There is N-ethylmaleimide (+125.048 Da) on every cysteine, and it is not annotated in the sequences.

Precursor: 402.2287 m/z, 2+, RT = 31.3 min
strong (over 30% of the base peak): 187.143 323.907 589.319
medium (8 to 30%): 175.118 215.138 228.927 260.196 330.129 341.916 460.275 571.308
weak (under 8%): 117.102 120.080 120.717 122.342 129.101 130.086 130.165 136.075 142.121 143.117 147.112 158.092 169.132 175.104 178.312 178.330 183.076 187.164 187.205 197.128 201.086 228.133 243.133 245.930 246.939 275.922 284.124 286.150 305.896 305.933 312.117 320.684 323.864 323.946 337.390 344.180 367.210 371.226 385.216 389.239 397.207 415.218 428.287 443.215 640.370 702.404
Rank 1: TLEAELK
Conf.: about even, 50%
Other candidates: TIEAEIK (about even, 50%)
Observed mass: 802.443 Da
Peak identities under the best match: 187.143 -> a2; 589.319 -> y5; 260.196 -> y2; 330.129 -> internal EAE; 215.138 -> b2; 571.308 -> y5-H2O; 460.275 -> y4; 702.404 -> y6; 147.112 -> y1; 312.117 -> internal EAE-H2O; 201.086 -> internal EA; 129.101 -> y1-H2O; 371.226 -> y3-H2O; 130.086 -> y1-NH3; 243.133 -> internal LE; 443.215 -> internal LEAE; 183.076 -> internal EA-H2O; 389.239 -> y3; 397.207 -> b4-H2O; 415.218 -> b4; 197.128 -> b2-H2O; 344.180 -> b3

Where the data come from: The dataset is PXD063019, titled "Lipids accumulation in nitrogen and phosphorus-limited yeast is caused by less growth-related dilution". The study's record names Yarrowia lipolytica and Rhodotorula toruloides. Recorded for this sample: strain: IFO0880; material: cells; method: label-free data-dependent acquisition, Orbitrap Fusion Lumos. Enzyme used for proteolysis: trypsin. MS2 fragmentation method: HCD.